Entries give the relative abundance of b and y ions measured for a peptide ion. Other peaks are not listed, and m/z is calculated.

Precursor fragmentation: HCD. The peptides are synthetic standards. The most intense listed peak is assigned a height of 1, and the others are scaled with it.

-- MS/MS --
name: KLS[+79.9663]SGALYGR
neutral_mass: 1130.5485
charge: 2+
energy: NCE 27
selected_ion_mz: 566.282
#Mass Abund ion
175.119 0.128 y1
232.140 0.180 y2
242.186 0.795 b2
395.204 0.218 y3
409.185 0.090 b3
508.288 0.847 y4
579.325 0.128 y5
624.275 0.064 b6
636.346 0.359 y6
723.378 1.000 y7
737.359 0.103 b7
890.377 0.551 y8
900.423 0.077 b8
1003.461 0.141 y9

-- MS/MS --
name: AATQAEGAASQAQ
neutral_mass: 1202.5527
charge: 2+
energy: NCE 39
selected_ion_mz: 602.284
#Mass Abund ion
143.081 0.150 b2
147.076 1.000 y1
218.114 0.550 y2
244.129 0.080 b3
346.172 0.030 y3
372.188 0.140 b4
433.204 0.040 y4
443.225 0.110 b5
504.241 0.020 y5
572.267 0.050 b6
629.289 0.090 b7
632.300 0.010 y7
700.326 0.080 b8
771.363 0.030 b9

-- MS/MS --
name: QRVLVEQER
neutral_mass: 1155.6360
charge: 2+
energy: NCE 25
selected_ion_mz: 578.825
#Mass Abund ion
175.119 1.000 y1
285.167 0.330 b2
304.162 0.040 y2
384.235 0.050 b3
432.220 0.760 y3
491.769 0.040 b8^2
497.319 0.150 b4
514.796 0.090 y8^2
596.388 0.250 b5
660.331 0.260 y5
725.430 0.750 b6
773.415 0.250 y6
853.489 0.150 b7
872.484 0.660 y7
982.532 0.860 b8

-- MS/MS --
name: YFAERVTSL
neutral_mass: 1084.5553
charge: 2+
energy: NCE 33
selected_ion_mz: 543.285
#Mass Abund ion
132.102 0.050 y1
219.134 0.090 y2
311.139 0.130 b2
382.176 0.010 b3
575.351 0.060 y5
667.320 0.040 b5
704.394 0.140 y6
766.388 0.020 b6
775.431 1.000 y7
867.436 0.050 b7
922.499 0.320 y8
954.468 0.030 b8

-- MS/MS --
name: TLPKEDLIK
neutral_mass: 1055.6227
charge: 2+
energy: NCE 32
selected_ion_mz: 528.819
#Mass Abund ion
147.113 0.140 y1
215.139 0.130 b2
260.197 0.020 y2
373.226 0.020 y6^2
373.281 0.050 y3
421.753 1.000 y7^2
478.295 0.040 y8^2
488.308 0.030 y4
617.350 0.110 y5
684.356 0.020 b6
745.445 0.130 y6
797.440 0.040 b7
842.498 0.720 y7

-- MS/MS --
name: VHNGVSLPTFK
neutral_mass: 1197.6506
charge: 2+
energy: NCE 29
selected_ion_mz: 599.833
#Mass Abund ion
147.113 0.100 y1
237.135 0.870 b2
294.181 0.080 y2
351.178 0.160 b3
395.229 0.020 y3
408.199 0.060 b4
492.282 0.420 y4
507.267 0.080 b5
550.298 0.840 y10^2
605.366 0.030 y5
692.398 0.180 y6
707.383 0.090 b7
791.466 0.050 y7
848.488 0.290 y8
905.484 0.030 b9
962.531 1.000 y9

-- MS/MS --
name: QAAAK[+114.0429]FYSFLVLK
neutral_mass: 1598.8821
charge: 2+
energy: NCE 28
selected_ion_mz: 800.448
#Mass Abund ion
147.113 0.180 y1
200.103 0.170 b2
260.197 0.380 y2
271.140 0.190 b3
342.177 0.080 b4
359.265 0.170 y3
472.349 0.090 y4
584.315 0.090 b5
619.418 0.050 y5
621.319 0.050 b10^2
629.863 0.340 y9^2
665.382 0.280 y10^2
700.900 0.250 y11^2
706.450 0.220 y6
731.383 0.060 b6
869.513 0.390 y7
1016.582 1.000 y8
1258.719 0.270 y9
1329.757 0.220 y10
1400.794 0.180 y11

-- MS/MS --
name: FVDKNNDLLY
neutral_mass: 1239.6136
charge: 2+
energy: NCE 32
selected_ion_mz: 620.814
#Mass Abund ion
182.081 1.000 y1
247.144 0.350 b2
295.165 0.540 y2
359.680 0.020 b6^2
362.171 0.080 b3
417.193 0.640 b7^2
473.735 0.050 b8^2
490.266 0.060 b4
604.309 0.090 b5
718.352 0.080 b6
833.379 0.890 b7
879.457 0.010 y7
946.463 0.450 b8
994.484 0.080 y8
1059.547 0.050 b9

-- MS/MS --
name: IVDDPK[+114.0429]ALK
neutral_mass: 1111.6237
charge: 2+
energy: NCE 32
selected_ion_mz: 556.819
#Mass Abund ion
147.113 0.060 y1
213.160 0.360 b2
260.197 0.030 y2
328.187 0.060 b3
331.234 0.070 y3
335.716 0.050 y5^2
393.229 0.010 y6^2
443.214 0.040 b4
500.277 0.050 y8^2
573.372 0.040 y4
670.425 1.000 y5
785.452 0.170 y6
853.441 0.030 b7
900.479 0.940 y7
999.547 0.280 y8

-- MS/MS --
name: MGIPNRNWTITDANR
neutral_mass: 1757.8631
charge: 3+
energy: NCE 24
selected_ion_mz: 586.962
#Mass Abund ion
175.119 0.010 y1
189.069 0.100 b2
288.640 0.020 y5^2
302.153 0.080 b3
360.199 0.020 y3
475.226 0.020 y4
485.240 0.020 b8^2
535.764 0.020 b9^2
576.274 0.150 y5
592.306 0.010 b10^2
680.839 0.020 y11^2
689.358 0.150 y6
729.366 1.000 y12^2
785.908 0.040 y13^2
790.405 0.080 y7
814.419 0.130 y14^2
1070.520 0.030 b9

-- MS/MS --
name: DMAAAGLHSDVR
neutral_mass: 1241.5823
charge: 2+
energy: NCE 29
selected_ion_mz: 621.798
#Mass Abund ion
175.119 0.050 y1
247.075 0.390 b2
274.187 1.000 y2
318.112 0.550 b3
389.149 0.300 b4
392.209 0.050 y7^2
427.728 0.090 y8^2
463.246 0.190 y9^2
476.246 0.090 y4
498.765 0.310 y10^2
517.208 0.060 b6
564.285 0.040 y11^2
613.305 0.380 y5
726.389 0.070 y6
767.350 0.050 b8
783.411 0.610 y7
854.448 0.520 y8
925.485 0.310 y9
969.409 0.480 b10
996.522 0.200 y10

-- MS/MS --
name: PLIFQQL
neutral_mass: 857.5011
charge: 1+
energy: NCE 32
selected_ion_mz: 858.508
#Mass Abund ion
132.102 0.020 y1
211.144 1.000 b2
260.160 0.230 y2
324.228 0.660 b3
388.219 0.080 y3
471.297 0.240 b4
535.287 0.080 y4
599.355 0.200 b5
648.372 0.020 y5
727.414 0.130 b6

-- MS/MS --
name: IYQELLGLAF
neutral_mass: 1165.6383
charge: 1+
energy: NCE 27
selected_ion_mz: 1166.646
#Mass Abund ion
237.123 0.070 y2
277.155 0.140 b2
405.213 0.340 b3
534.256 1.000 b4
647.340 0.890 b5
760.424 0.240 b6
817.445 0.940 b7
930.529 0.230 b8
1001.567 0.440 b9

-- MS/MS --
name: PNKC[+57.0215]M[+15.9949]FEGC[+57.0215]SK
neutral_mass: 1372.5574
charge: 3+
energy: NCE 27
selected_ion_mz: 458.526
#Mass Abund ion
147.113 0.108 y1
212.103 0.084 b2
234.145 0.096 y2
250.618 0.024 b4^2
324.136 0.036 b5^2
340.198 0.012 b3
364.158 0.012 y6^2
394.175 0.036 y3
397.670 0.048 b6^2
437.675 0.012 y7^2
451.197 0.446 y4
462.191 0.060 b7^2
500.229 0.024 b4
517.691 0.036 y8^2
570.717 0.012 b9^2
580.240 0.289 y5
581.738 0.301 y9^2
614.233 0.024 b10^2
638.760 1.000 y10^2
647.264 0.024 b5
727.308 0.253 y6
874.343 0.060 y7
1034.374 0.120 y8